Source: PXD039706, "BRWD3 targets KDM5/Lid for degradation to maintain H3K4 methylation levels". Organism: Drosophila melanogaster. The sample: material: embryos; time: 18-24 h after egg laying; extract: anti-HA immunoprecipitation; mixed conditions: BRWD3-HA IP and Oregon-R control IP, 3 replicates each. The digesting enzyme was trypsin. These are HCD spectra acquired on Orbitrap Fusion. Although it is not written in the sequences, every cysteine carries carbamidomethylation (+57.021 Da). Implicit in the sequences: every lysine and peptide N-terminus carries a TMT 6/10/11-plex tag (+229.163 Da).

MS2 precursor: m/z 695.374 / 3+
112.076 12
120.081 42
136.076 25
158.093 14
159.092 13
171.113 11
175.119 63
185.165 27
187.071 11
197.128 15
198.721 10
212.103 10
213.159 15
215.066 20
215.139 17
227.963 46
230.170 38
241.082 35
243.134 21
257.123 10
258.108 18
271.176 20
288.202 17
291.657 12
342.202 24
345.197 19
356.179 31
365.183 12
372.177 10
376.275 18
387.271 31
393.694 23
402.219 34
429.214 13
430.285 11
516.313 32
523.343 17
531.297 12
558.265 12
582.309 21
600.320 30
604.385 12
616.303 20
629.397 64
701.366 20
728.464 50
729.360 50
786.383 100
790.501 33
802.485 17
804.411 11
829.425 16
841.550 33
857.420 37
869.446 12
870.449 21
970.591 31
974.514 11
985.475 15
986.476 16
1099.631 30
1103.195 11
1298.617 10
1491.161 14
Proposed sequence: DGPTEGAQEELVLEVLR
Estimated confidence: 0.99
Competing matches: -
Mods: only the fixed ones
Calculated mass: 2083.1000 Da
Share of listed intensity explained: 62%
Bond coverage: 15 of 16
Observed mass: 2083.100 Da
Order not shown by the fragments: P3-T4
Explained peaks:
- 158.093: y1-NH3
- 175.119: y1
- 185.165: int. LV-CO
- 187.071: int. EG
- 213.159: int. LV
- 215.139: int. EL-CO
- 230.170: tag ion
- 243.134: int. EL
- 257.123: int. GAQ
- 258.108: int. QE
- 271.176: y2-NH3
- 288.202: y2
- 342.202: int. ELV
- 345.197: b1
- 372.177: int. EEL
- 387.271: y3
- 402.219: b2
- 516.313: y4
- 582.309: b4-H2O
- 600.320: b4
- 629.397: y5
- 701.366: a5
- 728.464: y6
- 729.360: b5
- 786.383: b6
- 829.425: a7
- 841.550: y7
- 857.420: b7
- 970.591: y8
- 985.475: b8
- 986.476: b8 iso1
- 1099.631: y9